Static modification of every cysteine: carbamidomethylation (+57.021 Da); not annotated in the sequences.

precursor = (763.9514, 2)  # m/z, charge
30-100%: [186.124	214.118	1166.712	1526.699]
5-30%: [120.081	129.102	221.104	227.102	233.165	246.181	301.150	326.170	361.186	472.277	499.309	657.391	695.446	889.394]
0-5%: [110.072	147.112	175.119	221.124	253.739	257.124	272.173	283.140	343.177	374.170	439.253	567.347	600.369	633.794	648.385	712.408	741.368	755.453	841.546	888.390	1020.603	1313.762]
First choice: NVFPEVLKKPEVK
Estimated probability: 99%
Close rivals: none
PTMs: none; Error: +0.9 ppm; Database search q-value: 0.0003; Protein match: Three-domain arginine kinase (I0FXI8); Residues: 384-396; Residues whose order the peaks leave open: N1-V2, P4-V6, L7-K8, P10-E11
Fragment annotation: y1 = 147.112, y2 = 246.181, y4 = 472.277, y5 = 600.369, y7 = 841.546, y10 = 1166.712, y11 = 1313.762, y11 2+ = 657.391, b2 = 214.118, b3 = 361.186, y1-H2O = 129.102, y11-H2O 2+ = 648.385, b3-H2O = 343.177, a2 = 186.124, int. PE = 227.102, int. PEV = 326.170, int. FPE = 374.170, int. PEVL = 439.253, int. PEVLK = 567.347, int. PEVLKK = 695.446, immonium F = 120.081

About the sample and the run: Organism: Nematostella vectensis. The proteins had been digested by trypsin. The data come from Q Exactive. Charge deconvolution was applied to those fragments whose charge was readable.